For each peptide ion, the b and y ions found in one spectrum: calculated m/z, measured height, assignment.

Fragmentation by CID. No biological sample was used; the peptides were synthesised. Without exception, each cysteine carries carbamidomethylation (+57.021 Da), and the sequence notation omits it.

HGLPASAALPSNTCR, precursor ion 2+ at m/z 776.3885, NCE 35
308.172 17 b_3
335.150 1 y_2
353.188 1 b_8 2+
405.224 2 b_4
424.208 1 y_7 2+
436.197 2 y_3
458.256 2 b_10 2+
476.262 4 b_5
495.245 1 y_9 2+
550.240 3 y_4
563.294 3 b_6
574.280 2 y_11 2+
609.317 2 b_13 2+
622.806 8 y_12 2+
634.331 7 b_7
637.272 2 y_5
679.348 20 y_13 2+
689.333 2 b_14 2+
705.368 10 b_8
707.859 3 y_14 2+
734.325 63 y_6
818.452 33 b_9
847.409 13 y_7
915.505 2 b_10
918.446 14 y_8
989.483 8 y_9
1002.537 2 b_11
1076.515 10 y_10
1116.580 1 b_12
1147.552 6 y_11
1217.627 1 b_13
1244.605 100 y_12
1357.689 9 y_13
1377.658 1 b_14
1414.711 4 y_14

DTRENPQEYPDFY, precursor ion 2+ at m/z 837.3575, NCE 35
329.150 9 y_2
357.164 2 b_6 2+
373.183 2 b_3
421.194 1 b_7 2+
444.177 1 y_3
502.226 3 b_4
541.229 65 y_4
567.247 3 b_9 2+
616.269 21 b_5
673.286 6 b_11 2+
704.293 73 y_5
713.321 4 b_6
729.320 5 y_11 2+
746.821 53 b_12 2+
841.380 1 b_7
961.394 1 y_7
970.422 82 b_8
1058.447 17 y_8
1133.486 100 b_9
1172.490 2 y_9
1230.539 1 b_10
1301.532 1 y_10
1345.566 7 b_11
1457.633 1 y_11
1492.634 1 b_12

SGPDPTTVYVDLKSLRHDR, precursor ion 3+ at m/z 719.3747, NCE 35
214.106 1 y_3 2+
242.114 1 b_3
290.146 1 y_2
292.157 1 y_4 2+
357.140 5 b_4
392.215 1 y_6 2+
427.205 1 y_3
454.193 1 b_5
456.262 1 y_7 2+
512.804 3 y_8 2+
555.241 1 b_6
570.318 1 y_9 2+
583.306 1 y_4
619.852 1 y_10 2+
656.289 1 b_7
687.351 1 b_13 2+
696.390 1 y_5
750.918 3 y_12 2+
755.357 3 b_8
783.422 12 y_6
787.409 1 b_15 2+
801.442 6 y_13 2+
851.965 5 y_14 2+
865.460 1 b_16 2+
900.492 100 y_15 2+
911.517 1 y_7
918.420 1 b_9
933.989 1 b_17 2+
958.005 12 y_16 2+
991.503 5 b_18 2+
1006.532 6 y_17 2+
1017.489 1 b_10
1024.601 1 y_8
1132.516 1 b_11
1139.628 1 y_9
1245.600 1 b_12
1373.695 1 b_13
1500.828 1 y_12

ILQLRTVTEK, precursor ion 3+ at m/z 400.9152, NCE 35
147.113 1 y_1
189.105 1 y_3 2+
227.175 12 b_2
238.639 1 y_4 2+
276.155 1 y_2
289.163 1 y_5 2+
312.713 2 b_5 2+
355.234 2 b_3
363.237 1 b_6 2+
367.214 1 y_6 2+
377.203 2 y_3
412.771 1 b_7 2+
423.756 7 y_7 2+
463.295 1 b_8 2+
468.318 1 b_4
476.271 1 y_4
487.785 100 y_8 2+
527.816 1 b_9 2+
544.327 24 y_9 2+
577.319 2 y_5
624.419 1 b_5
725.467 1 b_6
733.420 1 y_6
824.535 1 b_7
846.504 1 y_7
925.583 1 b_8

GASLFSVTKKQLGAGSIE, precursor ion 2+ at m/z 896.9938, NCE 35
261.145 1 y_2
329.182 4 b_4
348.177 1 y_3
405.198 4 y_4
446.250 1 b_9 2+
476.235 8 y_5
476.250 8 b_5
510.298 2 b_10 2+
533.257 10 y_6
563.282 5 b_6
566.322 3 y_11 2+
574.327 3 b_11 2+
646.341 14 y_7
659.372 13 y_13 2+
659.380 13 b_13 2+
662.351 48 b_7
694.898 16 b_14 2+
723.409 13 b_15 2+
732.906 17 y_14 2+
763.398 10 b_8
766.925 24 b_16 2+
774.399 26 y_8
789.448 13 y_15 2+
823.467 100 b_17 2+
832.965 36 y_16 2+
868.483 16 y_17 2+
891.493 1 b_9
902.494 7 y_9
1019.588 26 b_10
1030.589 18 y_10
1131.637 53 y_11
1147.647 20 b_11
1230.705 17 y_12
1260.731 44 b_12
1317.737 62 y_13
1317.753 62 b_13
1388.790 26 b_14
1445.811 2 b_15
1464.806 21 y_14
1532.843 2 b_16
1577.890 1 y_15
1664.922 1 y_16

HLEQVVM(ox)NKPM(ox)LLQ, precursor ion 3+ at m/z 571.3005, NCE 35
251.150 1 b_2
254.629 1 b_4 2+
260.160 2 y_2
304.164 1 b_5 2+
353.698 4 b_6 2+
373.217 1 y_6 2+
373.245 1 y_3
380.193 1 b_3
427.215 4 b_7 2+
430.239 1 y_7 2+
484.237 1 b_8 2+
503.757 4 y_8 2+
508.251 2 b_4
520.280 1 y_4
548.284 5 b_9 2+
553.291 3 y_9 2+
596.811 1 b_10 2+
602.825 1 y_10 2+
607.320 7 b_5
617.333 4 y_5
670.328 4 b_11 2+
706.388 8 b_6
726.871 25 b_12 2+
731.376 1 y_12 2+
745.428 1 y_6
783.413 100 b_13 2+
853.424 2 b_7
859.471 2 y_7
967.467 1 b_8
1006.506 3 y_8
1095.562 1 b_9
1105.574 1 y_9

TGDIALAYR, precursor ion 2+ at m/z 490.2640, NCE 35
159.076 4 b_2
175.119 3 y_1
274.103 34 b_3
297.174 1 y_5 2+
338.182 27 y_2
353.716 1 y_6 2+
387.187 37 b_4
409.219 47 y_3
411.229 2 y_7 2+
439.740 12 y_8 2+
458.225 40 b_5
522.303 59 y_4
571.309 28 b_6
593.341 100 y_5
642.346 14 b_7
706.425 20 y_6
805.409 4 b_8
821.452 14 y_7
878.473 2 y_8

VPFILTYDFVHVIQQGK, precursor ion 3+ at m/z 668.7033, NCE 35
197.128 2 b_2
204.134 1 y_2
332.193 2 y_3
336.706 1 y_6 2+
344.197 5 b_3
405.235 8 y_7 2+
454.769 2 y_8 2+
457.281 7 b_4
460.251 3 y_4
528.303 9 y_9 2+
570.365 6 b_5
573.336 15 y_5
585.817 4 y_10 2+
671.413 1 b_6
672.404 3 y_6
716.387 8 b_12 2+
717.872 55 y_12 2+
774.414 100 y_13 2+
809.463 13 y_7
830.956 55 y_14 2+
834.476 1 b_7
836.958 2 b_14 2+
900.988 1 b_15 2+
904.491 82 y_15 2+
908.531 2 y_8
929.499 1 b_16 2+
949.503 6 b_8
953.017 19 y_16 2+
1055.600 1 y_9
1096.571 3 b_9
1170.627 1 y_10
1195.640 3 b_10
1332.699 1 b_11
1333.690 1 y_11
1431.767 1 b_12
1434.738 1 y_12
1544.851 1 b_13
1547.822 1 y_13
1660.906 1 y_14
1672.910 1 b_14

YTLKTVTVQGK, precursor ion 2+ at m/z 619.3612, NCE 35
204.134 8 y_2
265.118 6 b_2
304.176 1 b_5 2+
316.192 10 y_6 2+
332.193 11 y_3
378.202 1 b_3
404.234 1 b_7 2+
430.764 15 y_8 2+
431.261 15 y_4
487.306 25 y_9 2+
506.297 7 b_4
532.309 22 y_5
537.830 15 y_10 2+
546.308 3 b_10 2+
607.345 10 b_5
631.377 23 y_6
706.413 9 b_6
732.425 100 y_7
807.461 4 b_7
860.520 35 y_8
906.529 10 b_8
973.604 20 y_9
1034.588 9 b_9
1074.652 2 y_10
1091.609 6 b_10

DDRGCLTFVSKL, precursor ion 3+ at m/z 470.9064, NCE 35
174.118 1 y_3 2+
194.085 1 b_3 2+
231.061 92 b_2
260.197 26 y_2
297.186 21 y_5 2+
302.611 3 b_5 2+
347.229 36 y_3
347.710 36 y_6 2+
359.153 21 b_6 2+
387.162 11 b_3
404.252 8 y_7 2+
409.677 52 b_7 2+
444.184 17 b_4
446.297 51 y_4
483.211 12 b_8 2+
484.268 18 y_8 2+
532.745 14 b_9 2+
576.261 8 b_10 2+
590.829 8 y_10 2+
593.366 59 y_5
604.214 4 b_5
640.309 100 b_11 2+
648.342 15 y_11 2+
694.413 15 y_6
717.298 9 b_6
807.497 1 y_7
818.346 10 b_7
965.415 3 b_8
967.528 1 y_8
1064.483 3 b_9
1151.515 3 b_10

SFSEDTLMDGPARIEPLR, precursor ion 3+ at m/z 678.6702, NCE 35
193.132 1 y_3 2+
235.108 27 b_2
288.203 1 y_2
314.195 3 y_5 2+
322.140 7 b_3
385.256 8 y_3
392.245 4 y_6 2+
427.764 1 y_7 2+
451.182 4 b_4
476.290 14 y_8 2+
504.801 93 y_9 2+
514.298 5 y_4
562.315 28 y_10 2+
566.209 10 b_5
627.835 80 y_11 2+
667.257 61 b_6
684.377 13 y_12 2+
704.314 9 b_13 2+
734.901 59 y_13 2+
780.341 13 b_7
783.484 10 y_6
792.414 100 y_14 2+
854.521 1 y_7
856.935 69 y_15 2+
873.904 2 b_16 2+
911.382 5 b_8
930.446 3 b_17 2+
951.573 1 y_8
973.986 1 y_17 2+
1008.595 13 y_9
1026.408 15 b_9
1083.430 3 b_10
1123.622 1 y_10
1180.483 1 b_11
1251.520 1 b_12
1254.662 1 y_11
1583.821 1 y_14

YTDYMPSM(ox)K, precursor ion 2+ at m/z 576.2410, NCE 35
265.118 27 b_2
294.148 1 y_2
305.140 1 y_5 2+
380.145 17 b_3
381.180 6 y_3
386.672 1 y_6 2+
444.186 2 y_7 2+
478.233 100 y_4
494.709 4 y_8 2+
543.209 19 b_4
609.273 44 y_5
674.249 40 b_5
771.302 2 b_6
772.337 28 y_6
858.334 1 b_7
887.364 98 y_7
988.411 10 y_8
1005.369 3 b_8

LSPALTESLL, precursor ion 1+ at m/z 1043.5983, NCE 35
298.176 1 b_3
332.218 1 y_3
369.213 2 b_4
461.261 1 y_4
482.297 4 b_5
562.308 4 y_5
583.345 6 b_6
675.392 3 y_6
712.388 23 b_7
746.429 2 y_7
799.420 30 b_8
843.482 59 y_8
912.504 100 b_9
930.514 2 y_9

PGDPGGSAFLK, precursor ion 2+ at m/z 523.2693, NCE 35
147.113 1 y_1
155.081 3 b_2
260.197 2 y_2
270.108 55 b_3
283.171 1 y_5 2+
367.161 3 b_4
388.719 10 y_8 2+
407.265 2 y_3
424.183 2 b_5
446.232 10 y_9 2+
474.743 1 y_10 2+
478.302 2 y_4
481.204 1 b_6
565.334 1 y_5
568.236 1 b_7
622.356 4 y_6
639.273 2 b_8
679.377 8 y_7
776.430 100 y_8
786.342 5 b_9
891.457 12 y_9
899.426 7 b_10
948.479 14 y_10